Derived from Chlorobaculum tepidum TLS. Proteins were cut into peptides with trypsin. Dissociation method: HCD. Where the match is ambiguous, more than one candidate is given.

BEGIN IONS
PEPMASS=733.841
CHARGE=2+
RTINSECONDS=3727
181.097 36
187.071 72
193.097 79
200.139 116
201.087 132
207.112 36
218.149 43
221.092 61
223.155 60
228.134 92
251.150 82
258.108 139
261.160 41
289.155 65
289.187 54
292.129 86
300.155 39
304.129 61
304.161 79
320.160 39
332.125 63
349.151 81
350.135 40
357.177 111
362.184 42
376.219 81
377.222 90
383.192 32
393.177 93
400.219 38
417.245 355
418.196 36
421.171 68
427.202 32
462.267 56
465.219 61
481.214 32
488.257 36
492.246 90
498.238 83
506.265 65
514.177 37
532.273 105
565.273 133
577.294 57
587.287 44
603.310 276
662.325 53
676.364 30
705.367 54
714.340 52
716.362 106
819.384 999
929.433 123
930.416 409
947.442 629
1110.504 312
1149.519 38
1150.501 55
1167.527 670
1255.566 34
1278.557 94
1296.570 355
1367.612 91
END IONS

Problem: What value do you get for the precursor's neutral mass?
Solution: 1465.667 Da, found by subtracting 1.00728 from the m/z and multiplying the difference by 2.

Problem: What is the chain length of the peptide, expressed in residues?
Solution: 13 residues in total.

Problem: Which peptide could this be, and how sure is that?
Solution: VAEGYQSEADLER (prob. 0.99)

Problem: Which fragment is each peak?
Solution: 187.071 = EG internal, 193.097 = GY-CO internal, 201.087 = AE internal, 221.092 = GY internal, 258.108 = AEG internal, 292.129 = YQ internal, 300.155 = b3, 304.161 = y2, 332.125 = EGY-H2O internal, 349.151 = GYQ internal, 350.135 = EGY internal, 357.177 = b4, 400.219 = y3-NH3, 417.245 = y3, 421.171 = AEGY internal, 465.219 = y8-H2O^2, 532.273 = y4, 603.310 = y5, 714.340 = y6-H2O, 819.384 = y7, 929.433 = y8-H2O, 930.416 = y8-NH3, 947.442 = y8, 1110.504 = y9, 1149.519 = y10-H2O, 1150.501 = y10-NH3, 1167.527 = y10, 1278.557 = y11-H2O, 1296.570 = y11, 1367.612 = y12

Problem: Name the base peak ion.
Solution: Peak m/z 819.384 -> y7: the last 7 residues (SEADLER), charge 1+.

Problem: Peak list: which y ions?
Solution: y2, y3, y4, y5, y7, y8, y9, y10, y11 and y12.